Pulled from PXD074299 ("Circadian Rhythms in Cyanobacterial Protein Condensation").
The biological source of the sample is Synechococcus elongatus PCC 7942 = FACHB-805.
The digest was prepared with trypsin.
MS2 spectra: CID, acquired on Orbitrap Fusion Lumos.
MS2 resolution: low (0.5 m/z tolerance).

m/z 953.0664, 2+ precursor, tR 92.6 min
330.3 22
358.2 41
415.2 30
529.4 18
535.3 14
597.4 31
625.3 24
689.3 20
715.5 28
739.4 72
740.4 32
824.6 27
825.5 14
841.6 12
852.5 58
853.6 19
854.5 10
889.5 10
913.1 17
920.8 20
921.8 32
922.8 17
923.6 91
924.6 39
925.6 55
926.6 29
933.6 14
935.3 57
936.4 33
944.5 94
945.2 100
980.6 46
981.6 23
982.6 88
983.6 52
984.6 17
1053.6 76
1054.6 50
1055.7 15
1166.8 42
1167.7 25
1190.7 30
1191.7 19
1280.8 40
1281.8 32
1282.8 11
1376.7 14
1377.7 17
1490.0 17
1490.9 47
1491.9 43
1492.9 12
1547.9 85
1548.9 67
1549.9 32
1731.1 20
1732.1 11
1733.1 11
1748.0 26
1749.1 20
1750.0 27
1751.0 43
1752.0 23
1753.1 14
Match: [TMT6plex]-QGPINLAGPIWLLQR
Match confidence: confident
Molecular formula: C86[13C]4H146N23[15N]O21 | Theoretical neutral mass: 1904.1199 Da | Intensity explained: 71% | Cleavages seen: 11 of 14 | Protein's organism: Synechococcus elongatus | Precursor neutral mass: 1904.118 Da | Termini: one end was not made by the enzyme
Annotated peaks:
  944.5 parent-H2O(2+)
  923.6 b7
  982.6 y8
  1547.9 y14
  1053.6 y9
  739.4 b5
  1548.9 y14+i
  852.5 b6
  925.6 y7
  983.6 y8+i
  1054.6 y9+i
  1490.9 y13
  980.6 b8
  1491.9 y13+i
  1166.8 y10
  358.2 b1
  1280.8 y11
  924.6 b7+i
  740.4 b5+i
  1281.8 y11+i
  597.4 a4
  415.2 b2
  1190.7 b10
  926.6 y7+i
  715.5 y5
  824.6 a6
  1167.7 y10+i
  625.3 b4
  981.6 b8+i
  330.3 a1
  1731.1 b14
  853.6 b6+i
  1191.7 b10+i
  529.4 y4
  1490.0 b12
  1376.7 b11
  1732.1 b14+i